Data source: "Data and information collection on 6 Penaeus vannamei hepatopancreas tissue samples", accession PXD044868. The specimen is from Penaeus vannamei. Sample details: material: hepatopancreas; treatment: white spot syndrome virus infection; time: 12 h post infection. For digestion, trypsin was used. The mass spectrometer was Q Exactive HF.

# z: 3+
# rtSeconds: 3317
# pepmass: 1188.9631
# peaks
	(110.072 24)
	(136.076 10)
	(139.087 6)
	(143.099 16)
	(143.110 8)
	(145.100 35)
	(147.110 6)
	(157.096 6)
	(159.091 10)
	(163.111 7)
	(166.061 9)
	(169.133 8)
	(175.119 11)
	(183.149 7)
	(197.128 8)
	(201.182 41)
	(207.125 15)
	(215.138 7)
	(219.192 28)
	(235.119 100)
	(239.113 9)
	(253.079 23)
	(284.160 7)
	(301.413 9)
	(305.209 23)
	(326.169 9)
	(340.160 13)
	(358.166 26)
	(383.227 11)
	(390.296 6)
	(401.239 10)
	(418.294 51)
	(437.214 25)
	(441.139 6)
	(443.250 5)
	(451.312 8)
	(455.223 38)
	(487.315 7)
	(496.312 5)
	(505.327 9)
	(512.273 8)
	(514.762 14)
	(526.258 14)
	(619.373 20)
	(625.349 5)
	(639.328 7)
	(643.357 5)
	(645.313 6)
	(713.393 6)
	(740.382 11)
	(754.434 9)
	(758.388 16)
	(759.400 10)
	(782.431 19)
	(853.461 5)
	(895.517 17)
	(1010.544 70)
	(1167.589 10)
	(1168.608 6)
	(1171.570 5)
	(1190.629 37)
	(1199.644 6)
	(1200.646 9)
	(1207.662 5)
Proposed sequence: (+304.21)-LSNYLDPVEELSWDK(+304.21)PIVQGFAPHTT [0.90]
Mass error: -2.4 ppm | Bond coverage: 10 of 25 | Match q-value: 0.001 | Residues the ladder does not order: P7-K15, P16-F21, H24-T26
Explained peaks: 358.166: y3; 455.223: y4; 526.258: y5; 418.294: b1; 505.327: b2; 619.373: b3; 782.431: b4; 895.517: b5; 1010.544: b6; 1199.644: b15++; 340.160: y3-H2O; 437.214: y4-H2O; 487.315: b2-H2O; 1190.629: b15-H2O++; 390.296: a1; 754.434: a4; 169.133: internal PV-CO; 197.128: internal PV; 207.125: internal PH-CO; 235.119: internal PH; 239.113: internal HT; 326.169: internal LDP; 110.072: H immonium; 136.076: Y immonium; 159.091: W immonium; 305.209: whole tag